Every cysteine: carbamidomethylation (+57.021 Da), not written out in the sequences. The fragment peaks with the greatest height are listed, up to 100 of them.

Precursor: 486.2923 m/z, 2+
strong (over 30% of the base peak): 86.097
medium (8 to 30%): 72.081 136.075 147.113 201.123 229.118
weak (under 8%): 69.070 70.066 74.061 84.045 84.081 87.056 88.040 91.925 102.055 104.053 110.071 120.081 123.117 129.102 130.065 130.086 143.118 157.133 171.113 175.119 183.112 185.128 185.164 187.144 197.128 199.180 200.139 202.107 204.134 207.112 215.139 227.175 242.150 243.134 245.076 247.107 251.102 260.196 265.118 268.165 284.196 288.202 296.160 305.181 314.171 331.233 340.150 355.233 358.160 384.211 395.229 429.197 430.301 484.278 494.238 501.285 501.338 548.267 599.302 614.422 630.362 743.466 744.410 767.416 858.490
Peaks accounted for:
- 86.10: Imm-L/I
- 229.12: b2
- 201.12: a2
- 72.08: Imm-V
- 147.11: y1
- 129.10: y1-H2O
- 501.34: y5
- 331.23: y3
- 102.06: Imm-E
- 84.08: Imm-K-NH3
- 358.16: b3
- 858.49: y8
- 743.47: y7
- 242.15: internal AVA
- 215.14: internal EI-CO
- 157.13: internal IA-CO
- 130.09: y1-NH3
- 614.42: y6
- 245.08: internal DE
- 260.20: y2
- 430.30: y4
- 84.05: Imm-E-H2O
- 429.20: internal DEIA
- 143.12: internal AV-CO
- 243.13: internal EI
- 355.23: internal IAVA
- 171.11: internal AV
- 185.13: internal IA
- 314.17: internal EIA
- 284.20: internal IAV
- 88.04: Imm-D
- 296.16: internal EIA-H2O
- 340.15: b3-H2O
Candidates, best first: {"LDEIAVALK": "high"}
Modified residues: none | Error: +0.2 ppm | Source protein: Peptidase C11 clostripain (Cthe_0249, A3DC09) | Location: 284-292 | Precursor neutral mass: 970.570 Da

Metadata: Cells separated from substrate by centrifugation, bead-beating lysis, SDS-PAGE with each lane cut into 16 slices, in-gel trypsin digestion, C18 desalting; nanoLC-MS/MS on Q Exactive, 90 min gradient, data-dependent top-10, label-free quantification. Conditions of this sample: organism: SEM1b microbial consortium (Ruminiclostridium thermocellum, Coprothermobacter proteolyticus, Methanothermobacter thermautotrophicus and others); material: cells from culture; medium: spruce cellulose medium; time: 18 h. Peptides were generated by digestion with trypsin. Fragmentation by HCD; spectra measured on Q Exactive.